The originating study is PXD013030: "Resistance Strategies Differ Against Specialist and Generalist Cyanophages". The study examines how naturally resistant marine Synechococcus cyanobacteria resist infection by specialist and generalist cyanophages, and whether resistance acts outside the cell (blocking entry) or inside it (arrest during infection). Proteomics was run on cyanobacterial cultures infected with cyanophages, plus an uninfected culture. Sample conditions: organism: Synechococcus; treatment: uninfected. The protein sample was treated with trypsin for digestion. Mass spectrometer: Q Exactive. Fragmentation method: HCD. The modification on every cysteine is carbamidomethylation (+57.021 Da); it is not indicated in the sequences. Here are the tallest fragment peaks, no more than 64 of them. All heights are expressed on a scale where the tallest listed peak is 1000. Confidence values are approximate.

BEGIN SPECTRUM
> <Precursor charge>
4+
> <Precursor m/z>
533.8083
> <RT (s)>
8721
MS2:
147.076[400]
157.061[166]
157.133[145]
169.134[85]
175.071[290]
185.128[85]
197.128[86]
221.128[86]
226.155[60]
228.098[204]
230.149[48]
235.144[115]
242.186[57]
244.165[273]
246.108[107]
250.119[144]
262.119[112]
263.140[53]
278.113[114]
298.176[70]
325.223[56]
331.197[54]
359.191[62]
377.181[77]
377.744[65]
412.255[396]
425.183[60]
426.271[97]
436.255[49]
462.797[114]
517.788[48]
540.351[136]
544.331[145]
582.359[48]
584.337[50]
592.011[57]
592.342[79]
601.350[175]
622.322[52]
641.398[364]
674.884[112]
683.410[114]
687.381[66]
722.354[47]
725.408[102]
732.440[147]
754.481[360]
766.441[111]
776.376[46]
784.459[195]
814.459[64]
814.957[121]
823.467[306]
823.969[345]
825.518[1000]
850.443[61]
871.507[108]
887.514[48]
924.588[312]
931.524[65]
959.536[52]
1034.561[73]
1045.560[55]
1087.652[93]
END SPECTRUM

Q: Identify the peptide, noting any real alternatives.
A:
  SSAIKPVTFNYVALTKPAPK (secure, 99%)

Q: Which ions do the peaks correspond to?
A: 244.165 y2, 412.255 y4, 540.351 y5, 641.398 y6, 754.481 y7, 377.744 y7++, 825.518 y8, 924.588 y9, 462.797 y9++, 1087.652 y10, 544.331 y10++, 601.350 y11++, 674.884 y12++, 725.408 y13++, 823.467 y15++, 887.514 y16++, 592.011 y16+++, 175.071 b2, 246.108 b3, 359.191 b4, 584.337 b6, 683.410 b7, 784.459 b8, 931.524 b9, 1045.560 b10, 226.155 y2-H2O, 298.176 y3-NH3, 592.342 y11-H2O++, 814.459 y15-H2O++, 814.957 y15-NH3++, 157.061 b2-H2O, 228.098 b3-H2O, 235.144 b5-H2O++, 766.441 b8-H2O, 147.076 a2, 331.197 a4, 157.133 internal AI-CO, 169.134 internal PV-CO, 185.128 internal AI, 197.128 internal PV, 230.149 internal TK, 242.186 internal IK, 250.119 internal NY-CO, 262.119 internal FN, 263.140 internal YV, 278.113 internal NY, 325.223 internal KPV, 377.181 internal NYV, 425.183 internal FNY, 426.271 internal KPVT, 722.354 internal PVTFNY, 823.969 y15++ iso1

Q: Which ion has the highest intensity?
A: The peak at m/z 825.518 is the ion y8, which here means the last 8 residues (ALTKPAPK), charge 1+.

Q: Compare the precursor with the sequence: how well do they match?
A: m/z calculated: 533.8083. Resulting error: 0.0 ppm.

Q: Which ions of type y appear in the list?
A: y2, y4, y5, y6, y7, y8, y9, y10, y11, y12, y13, y15 and y16.